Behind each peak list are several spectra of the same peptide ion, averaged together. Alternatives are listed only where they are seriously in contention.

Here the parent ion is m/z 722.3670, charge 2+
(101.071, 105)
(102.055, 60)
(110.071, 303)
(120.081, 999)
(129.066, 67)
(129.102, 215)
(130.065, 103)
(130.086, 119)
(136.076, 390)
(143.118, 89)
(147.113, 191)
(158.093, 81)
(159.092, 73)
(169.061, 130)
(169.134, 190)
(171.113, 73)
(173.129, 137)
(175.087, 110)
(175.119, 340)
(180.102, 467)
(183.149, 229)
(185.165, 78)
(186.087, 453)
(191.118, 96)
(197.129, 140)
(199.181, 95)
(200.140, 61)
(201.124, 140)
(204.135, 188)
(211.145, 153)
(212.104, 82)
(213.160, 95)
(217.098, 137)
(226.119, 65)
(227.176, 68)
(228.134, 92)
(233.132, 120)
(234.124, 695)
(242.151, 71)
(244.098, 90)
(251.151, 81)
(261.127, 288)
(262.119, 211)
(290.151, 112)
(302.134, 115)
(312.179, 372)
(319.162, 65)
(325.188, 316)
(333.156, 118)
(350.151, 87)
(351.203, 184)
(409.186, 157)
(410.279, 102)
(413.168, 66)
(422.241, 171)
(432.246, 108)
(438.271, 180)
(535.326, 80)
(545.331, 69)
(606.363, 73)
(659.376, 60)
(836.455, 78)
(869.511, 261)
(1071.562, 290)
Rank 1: NFFAQTEALAFGK
Probability correct: 99%
Intensity explained: 33%
Organism: Escherichia coli
Stretches of unproven order: N1-F2, A4-Q5, T6-E7
Fragment ions:
- y1 +K, 147.11
- y2 +G, 204.14
- y3 +F, 351.20
- y4 +A, 422.24
- y5 +L, 535.33
- y6 +A, 606.36
- y8 +TE, 836.46
- b2 +NF, 262.12
- b3 +F, 409.19
- y1-H2O, 129.10
- y1-NH3, 130.09
- a2, 234.12
- int. TEA, 302.13
- imm. Q, 101.07
- imm. E, 102.06
- imm. F, 120.08

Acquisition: In terms of species, the sample is from Escherichia coli. The fragmentation method was HCD.